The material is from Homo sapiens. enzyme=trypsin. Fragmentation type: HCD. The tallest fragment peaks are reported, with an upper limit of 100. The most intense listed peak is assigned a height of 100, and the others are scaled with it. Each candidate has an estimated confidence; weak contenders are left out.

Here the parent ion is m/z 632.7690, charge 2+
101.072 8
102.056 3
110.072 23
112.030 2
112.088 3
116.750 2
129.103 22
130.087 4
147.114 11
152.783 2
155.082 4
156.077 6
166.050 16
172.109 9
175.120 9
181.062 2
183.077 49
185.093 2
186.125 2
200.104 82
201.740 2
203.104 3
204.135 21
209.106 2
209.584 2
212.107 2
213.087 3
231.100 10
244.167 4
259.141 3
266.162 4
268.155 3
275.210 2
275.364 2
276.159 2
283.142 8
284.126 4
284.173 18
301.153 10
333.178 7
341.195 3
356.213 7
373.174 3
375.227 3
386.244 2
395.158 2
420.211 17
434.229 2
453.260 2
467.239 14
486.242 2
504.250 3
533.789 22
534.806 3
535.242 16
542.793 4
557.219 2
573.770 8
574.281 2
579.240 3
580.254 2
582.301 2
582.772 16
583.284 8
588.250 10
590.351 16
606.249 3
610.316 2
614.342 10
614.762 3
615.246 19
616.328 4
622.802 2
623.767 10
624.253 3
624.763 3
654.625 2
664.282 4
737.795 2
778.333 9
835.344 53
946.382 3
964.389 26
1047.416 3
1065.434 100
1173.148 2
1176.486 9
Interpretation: AQTEGNEDSEGK
Conf.: secure
Other possibilities: none found
Chemical formula: C48H77N15O25
Bonds covered: 10 of 11
Protein: StAR-related lipid transfer protein 7, mitochondrial (STARD7, Q9NQZ5)
Organism: Homo sapiens
Stretches of unproven order: A1-Q2
Ion assignments: 147.114: y1 | 204.135: y2 | 333.178: y3 | 420.211: y4 | 535.242: y5 | 664.282: y6 | 778.333: y7 | 835.344: y8 | 964.389: y9 | 1065.434: y10 | 200.104: b2 | 301.153: b3 | 129.103: y1-H2O | 130.087: y1-NH3 | 186.125: y2-H2O | 946.382: y9-H2O | 1047.416: y10-H2O | 1176.486: y11-NH3 | 588.250: y11-H2O(2+) | 183.077: b2-NH3 | 283.142: b3-H2O | 284.126: b3-NH3 | 172.109: a2 | 623.767: prec-H2O(2+) | 624.253: prec-NH3(2+) | 203.104: int TE-CO | 213.087: int TE-H2O | 231.100: int TE | 101.072: Imm-Q | 102.056: Imm-E